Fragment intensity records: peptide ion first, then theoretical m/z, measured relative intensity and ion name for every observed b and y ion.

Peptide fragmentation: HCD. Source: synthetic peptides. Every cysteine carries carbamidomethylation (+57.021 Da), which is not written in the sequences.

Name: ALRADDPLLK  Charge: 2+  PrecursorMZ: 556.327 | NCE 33
147.113	240	y1
185.128	10	b2
260.197	210	y2
321.664	20	b6(2+)
341.230	30	b3
370.190	80	b7(2+)
373.281	20	y3
470.334	370	y4
527.294	90	b5
585.361	10	y5
642.321	999	b6
739.373	130	b7
771.425	10	y7
852.457	340	b8
965.541	110	b9

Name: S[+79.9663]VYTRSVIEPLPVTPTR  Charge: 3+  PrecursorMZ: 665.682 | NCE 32
175.119	10	y1
267.074	10	b2
335.698	350	y6(2+)
373.219	60	y3
440.766	30	y8(2+)
474.267	170	y4
493.739	10	b8(2+)
573.336	80	y5
606.787	30	b10(2+)
670.388	999	y6
774.318	10	b6
783.472	60	y7
864.986	40	y15(2+)
873.387	80	b7
880.525	240	y8
986.471	60	b8
1009.568	30	y9
1115.513	200	b9
1325.650	50	b11

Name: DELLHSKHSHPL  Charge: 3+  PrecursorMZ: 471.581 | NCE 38
132.102	10	y1
229.155	999	y2
245.077	390	b2
295.656	20	y5(2+)
358.161	70	b3
366.214	60	y3
403.219	20	y7(2+)
453.246	40	y4
471.749	180	y8(2+)
528.291	70	y9(2+)
584.833	20	y10(2+)
590.305	70	y5
592.794	10	b10(2+)
718.399	30	y6
805.432	90	y7
942.490	40	y8

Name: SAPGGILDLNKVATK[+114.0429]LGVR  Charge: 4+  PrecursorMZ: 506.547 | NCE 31
159.076	360	b2
175.119	90	y1
222.650	30	y4(2+)
274.187	50	y2
331.209	829	y3
343.719	80	y5(2+)
394.243	90	y6(2+)
400.579	10	y10(3+)
429.761	50	y7(2+)
438.273	200	y11(3+)
444.293	629	y4
479.296	30	y8(2+)
483.256	40	b6
514.310	40	y13(3+)
543.343	140	y9(2+)
552.005	30	y14(3+)
571.012	30	y15(3+)
590.019	40	y16(3+)
600.365	330	y10(2+)
617.023	110	b18(3+)
622.370	999	y17(3+)
656.907	230	y11(2+)
686.431	100	y5
714.420	380	y12(2+)
770.962	330	y13(2+)
787.478	120	y6
827.504	50	y14(2+)
856.015	140	y15(2+)
858.516	290	y7
884.526	300	y16(2+)
957.584	140	y8
1085.679	20	y9

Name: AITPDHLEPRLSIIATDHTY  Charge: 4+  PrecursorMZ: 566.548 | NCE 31
185.128	799	b2
286.176	180	b3
439.224	120	b8(2+)
462.917	210	y12(3+)
487.751	30	b9(2+)
589.313	390	y15(3+)
627.655	80	y16(3+)
645.346	60	y11(2+)
660.006	440	y17(3+)
661.022	90	b18(3+)
665.859	10	b12(2+)
693.688	999	y18(3+)
693.872	310	y12(2+)
694.704	210	b19(3+)
731.383	30	y19(3+)
758.394	90	y13(2+)
814.936	60	y14(2+)
877.441	50	b8
883.465	40	y15(2+)
940.979	30	y16(2+)
974.494	20	b9
989.505	10	y17(2+)
1289.685	10	y11
1386.738	10	y12